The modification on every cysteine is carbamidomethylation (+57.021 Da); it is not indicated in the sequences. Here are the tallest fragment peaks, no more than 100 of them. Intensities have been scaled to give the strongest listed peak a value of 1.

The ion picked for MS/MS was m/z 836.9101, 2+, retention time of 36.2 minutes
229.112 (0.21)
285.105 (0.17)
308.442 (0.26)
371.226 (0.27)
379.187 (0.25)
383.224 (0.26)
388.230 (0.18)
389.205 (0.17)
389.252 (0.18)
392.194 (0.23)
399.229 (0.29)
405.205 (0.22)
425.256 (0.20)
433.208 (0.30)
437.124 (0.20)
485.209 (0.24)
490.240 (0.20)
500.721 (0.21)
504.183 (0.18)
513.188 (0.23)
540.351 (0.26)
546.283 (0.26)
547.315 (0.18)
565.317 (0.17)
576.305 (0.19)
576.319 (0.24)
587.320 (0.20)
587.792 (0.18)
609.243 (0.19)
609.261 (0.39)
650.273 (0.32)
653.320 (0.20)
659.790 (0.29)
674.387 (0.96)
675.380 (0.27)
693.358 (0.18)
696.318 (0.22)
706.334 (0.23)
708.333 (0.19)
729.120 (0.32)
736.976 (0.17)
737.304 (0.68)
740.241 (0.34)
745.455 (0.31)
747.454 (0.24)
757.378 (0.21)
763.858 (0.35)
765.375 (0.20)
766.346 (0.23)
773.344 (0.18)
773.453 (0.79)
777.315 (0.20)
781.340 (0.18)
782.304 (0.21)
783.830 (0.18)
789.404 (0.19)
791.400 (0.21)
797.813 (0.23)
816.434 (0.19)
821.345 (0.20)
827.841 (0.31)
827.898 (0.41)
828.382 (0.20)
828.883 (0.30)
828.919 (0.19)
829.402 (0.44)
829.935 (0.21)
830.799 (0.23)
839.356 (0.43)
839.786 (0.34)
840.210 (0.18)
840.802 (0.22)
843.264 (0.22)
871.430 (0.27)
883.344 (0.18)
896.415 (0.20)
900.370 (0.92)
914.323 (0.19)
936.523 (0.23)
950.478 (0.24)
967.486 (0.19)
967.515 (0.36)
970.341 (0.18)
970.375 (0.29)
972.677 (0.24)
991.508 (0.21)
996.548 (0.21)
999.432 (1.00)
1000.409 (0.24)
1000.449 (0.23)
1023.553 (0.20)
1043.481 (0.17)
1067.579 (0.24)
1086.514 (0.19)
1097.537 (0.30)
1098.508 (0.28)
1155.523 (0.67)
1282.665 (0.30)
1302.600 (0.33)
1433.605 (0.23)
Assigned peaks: b3 (371.23) | internal-EFGV (433.21) | y4 (490.24) | y5 (650.27) | b6 (674.39) | b12 2+ (706.33) | y6 (737.30) | a7 (745.46) | b13 2+ (763.86) | b7 (773.45) | parent-H2O 2+ (827.90) | parent-NH3 2+ (828.38) | parent-NH3 2+ 13C (828.88) | y7-NH3 (883.34) | y7 (900.37) | b8 (936.52) | y8 (999.43) | b9 (1023.55) | y9 (1098.51) | y10 (1155.52) | b11 (1282.67) | y11 (1302.60)
Possible peptides:
1. KIEFGVVYSCVEDK (0.99)
Bond coverage: 11 of 13 | Residues the ladder does not order: K1-E3

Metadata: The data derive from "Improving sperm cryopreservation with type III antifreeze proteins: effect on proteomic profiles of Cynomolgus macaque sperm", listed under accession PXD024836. Recorded for this sample: organism: Macaca fascicularis; material: sperm. enzyme=trypsin. Acquisition was done on timsTOF Pro.